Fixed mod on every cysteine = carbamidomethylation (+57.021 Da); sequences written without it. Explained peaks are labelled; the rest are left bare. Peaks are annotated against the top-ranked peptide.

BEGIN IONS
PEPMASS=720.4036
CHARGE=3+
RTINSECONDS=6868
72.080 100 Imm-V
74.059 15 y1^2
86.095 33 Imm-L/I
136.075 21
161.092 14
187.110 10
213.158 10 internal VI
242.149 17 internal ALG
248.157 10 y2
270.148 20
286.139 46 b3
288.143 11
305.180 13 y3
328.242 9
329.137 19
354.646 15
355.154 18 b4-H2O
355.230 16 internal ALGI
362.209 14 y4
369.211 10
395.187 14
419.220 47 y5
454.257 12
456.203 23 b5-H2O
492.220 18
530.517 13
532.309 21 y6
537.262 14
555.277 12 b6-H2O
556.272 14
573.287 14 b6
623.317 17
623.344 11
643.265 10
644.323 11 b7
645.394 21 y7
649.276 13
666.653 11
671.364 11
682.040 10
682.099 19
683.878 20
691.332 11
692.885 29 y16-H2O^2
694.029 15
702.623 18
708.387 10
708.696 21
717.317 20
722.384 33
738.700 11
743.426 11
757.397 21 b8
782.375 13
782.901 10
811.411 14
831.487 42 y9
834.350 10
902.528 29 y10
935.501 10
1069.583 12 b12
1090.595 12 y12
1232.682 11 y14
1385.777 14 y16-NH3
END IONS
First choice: ADVSTVALGIAASTASVILGGGTK (prob. 0.99)
PTMs: none | Mass error: +2.1 ppm | Matched intensity: 53% | Bond coverage: 15 of 23 | Precursor neutral mass: 2158.189 Da | Order not shown by the fragments: A1-V3, S4-V6, G9-I10, S13-T14, S16-V17

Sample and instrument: The analysed material came from Morus alba. Sample conditions: material: suspension culture cells; extract: total protein, phenol extraction, tryptic digest. Enzymatic digestion was performed using trypsin. Precursors were fragmented using CID; instrument: 6550 iFunnel Q-TOF LC/MS.